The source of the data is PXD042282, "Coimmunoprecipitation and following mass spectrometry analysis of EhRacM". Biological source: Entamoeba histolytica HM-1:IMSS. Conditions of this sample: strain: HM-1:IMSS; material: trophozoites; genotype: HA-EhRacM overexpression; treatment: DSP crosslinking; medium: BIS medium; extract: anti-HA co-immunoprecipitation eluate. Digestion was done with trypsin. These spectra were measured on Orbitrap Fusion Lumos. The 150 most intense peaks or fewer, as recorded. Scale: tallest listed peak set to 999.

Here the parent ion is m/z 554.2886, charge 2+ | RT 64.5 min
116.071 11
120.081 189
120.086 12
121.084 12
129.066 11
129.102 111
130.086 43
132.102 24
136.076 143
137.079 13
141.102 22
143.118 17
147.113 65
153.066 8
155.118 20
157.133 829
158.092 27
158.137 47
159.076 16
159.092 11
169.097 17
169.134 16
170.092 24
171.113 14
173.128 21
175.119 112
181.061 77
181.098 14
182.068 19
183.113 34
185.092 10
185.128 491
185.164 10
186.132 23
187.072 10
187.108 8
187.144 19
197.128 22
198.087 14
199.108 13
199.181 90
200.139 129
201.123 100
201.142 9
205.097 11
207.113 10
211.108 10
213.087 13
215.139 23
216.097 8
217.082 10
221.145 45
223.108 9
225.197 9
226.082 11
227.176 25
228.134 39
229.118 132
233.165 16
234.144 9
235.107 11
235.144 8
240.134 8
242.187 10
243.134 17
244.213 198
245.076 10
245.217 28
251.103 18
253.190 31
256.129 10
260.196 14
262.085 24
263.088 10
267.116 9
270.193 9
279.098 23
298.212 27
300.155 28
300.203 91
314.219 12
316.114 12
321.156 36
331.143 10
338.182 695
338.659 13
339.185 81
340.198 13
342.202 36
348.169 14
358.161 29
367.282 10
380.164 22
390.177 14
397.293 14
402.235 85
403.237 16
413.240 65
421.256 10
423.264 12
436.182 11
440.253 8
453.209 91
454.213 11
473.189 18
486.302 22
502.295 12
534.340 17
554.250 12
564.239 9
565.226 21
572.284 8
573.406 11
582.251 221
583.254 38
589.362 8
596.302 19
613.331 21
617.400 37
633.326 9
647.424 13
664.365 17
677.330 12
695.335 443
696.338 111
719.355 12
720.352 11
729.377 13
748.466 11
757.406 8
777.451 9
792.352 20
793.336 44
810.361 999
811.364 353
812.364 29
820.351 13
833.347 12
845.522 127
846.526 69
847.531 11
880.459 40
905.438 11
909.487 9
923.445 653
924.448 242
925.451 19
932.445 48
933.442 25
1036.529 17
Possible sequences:
* ALIDIEDYR: high, 99%
PTMs: none
Theoretical neutral mass: 1106.5608 Da
Mass error: +1.7 ppm
Intensity explained: 71%
Backbone bonds with an ion: 8 of 8
Protein match: Methionine aminopeptidase 2 (EHI_126880, C4LWW4)
Position in protein: 93-101
Taxon: Entamoeba histolytica
Observed mass: 1106.563 Da
Order taken from the database: none
Peak identities: 136.076 [imm Y], 137.079 [imm Y M+1], 157.133 [a(2)], 158.092 [y(1)-NH3], 158.137 [a(2) M+1], 175.119 [y(1)], 185.128 [b(2)], 186.132 [b(2) M+1], 199.181 [internal LI-CO], 201.123 [internal ID-CO], 215.139 [internal IE-CO], 217.082 [internal ED-CO], 227.176 [internal LI], 229.118 [internal ID], 243.134 [internal IE], 245.076 [internal ED], 251.103 [internal DY-CO], 279.098 [internal DY], 298.212 [b(3)], 321.156 [y(2)-NH3], 338.182 [y(2)], 339.185 [y(2) M+1], 342.202 [internal LID], 348.169 [y(5)^2], 358.161 [internal DIE], 413.240 [b(4)], 436.182 [y(3)-NH3], 453.209 [y(3)], 454.213 [y(3) M+1], 473.189 [internal DIED], 564.239 [y(4)-H2O], 565.226 [y(4)-NH3], 582.251 [y(4)], 583.254 [y(4) M+1], 677.330 [y(5)-H2O], 695.335 [y(5)], 696.338 [y(5) M+1], 792.352 [y(6)-H2O], 793.336 [y(6)-NH3], 810.361 [y(6)], 811.364 [y(6) M+1], 812.364 [y(6) M+2], 905.438 [y(7)-H2O], 923.445 [y(7)], 924.448 [y(7) M+1], 925.451 [y(7) M+2], 1036.529 [y(8)]